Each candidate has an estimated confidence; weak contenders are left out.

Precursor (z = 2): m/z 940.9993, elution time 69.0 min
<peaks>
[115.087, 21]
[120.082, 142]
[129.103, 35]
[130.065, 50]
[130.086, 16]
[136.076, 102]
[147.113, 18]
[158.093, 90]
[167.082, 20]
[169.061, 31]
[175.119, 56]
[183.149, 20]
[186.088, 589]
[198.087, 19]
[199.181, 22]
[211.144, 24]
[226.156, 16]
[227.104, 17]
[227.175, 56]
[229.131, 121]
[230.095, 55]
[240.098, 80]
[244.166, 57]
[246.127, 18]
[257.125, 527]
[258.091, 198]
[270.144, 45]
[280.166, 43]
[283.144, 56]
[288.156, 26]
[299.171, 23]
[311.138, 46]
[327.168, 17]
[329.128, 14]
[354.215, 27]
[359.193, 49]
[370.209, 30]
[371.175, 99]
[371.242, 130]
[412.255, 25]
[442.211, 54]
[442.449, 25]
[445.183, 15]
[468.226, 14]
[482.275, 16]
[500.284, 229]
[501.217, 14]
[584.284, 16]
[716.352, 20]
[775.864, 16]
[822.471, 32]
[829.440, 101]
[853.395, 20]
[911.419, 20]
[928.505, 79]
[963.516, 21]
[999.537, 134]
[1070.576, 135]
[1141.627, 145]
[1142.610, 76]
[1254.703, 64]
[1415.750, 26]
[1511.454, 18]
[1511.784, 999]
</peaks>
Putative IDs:
#1 NAALPC(cam)IAAAVLTDEPVR (99%)
Modified residues: carbamidomethylation on C6
Theoretical neutral mass: 1879.9826 Da
Precursor mass error: +0.8 ppm
Bonds covered: 13 of 17
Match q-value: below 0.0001
Protein match: UDP-N-acetylglucosamine 1-carboxyvinyltransferase (murA, A0A0B7GSU2)
Order not shown by the fragments: N1-A2, P5-C6, T13-D14, P16-V17
Fragment ions: 158.09 a2+, 169.06 b2-NH3+, 175.12 y1+, 183.15 int LP-CO, 186.09 b2+, 211.14 int LP, 227.10 int EP, 229.13 a3+, 230.10 int PC(cam)-CO, 240.10 b3-NH3+, 257.13 b3+, 258.09 int PC(cam), 354.22 y3-NH3+, 370.21 b4+, 371.18 int LPC(cam), 371.24 y3+, 442.21 int ALPC(cam), 482.28 y4-H2O+, 500.28 y4+, 584.28 int PC(cam)IAAA, 716.35 y6+, 829.44 y7+, 928.51 y8+, 999.54 y9+, 1070.58 y10+, 1141.63 y11+, 1254.70 y12+, 1511.78 y14+

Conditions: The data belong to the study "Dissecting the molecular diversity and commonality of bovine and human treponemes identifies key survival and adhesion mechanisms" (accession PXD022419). The sample: material: cell pellet. The sample was digested using trypsin. Instrument: Q Exactive.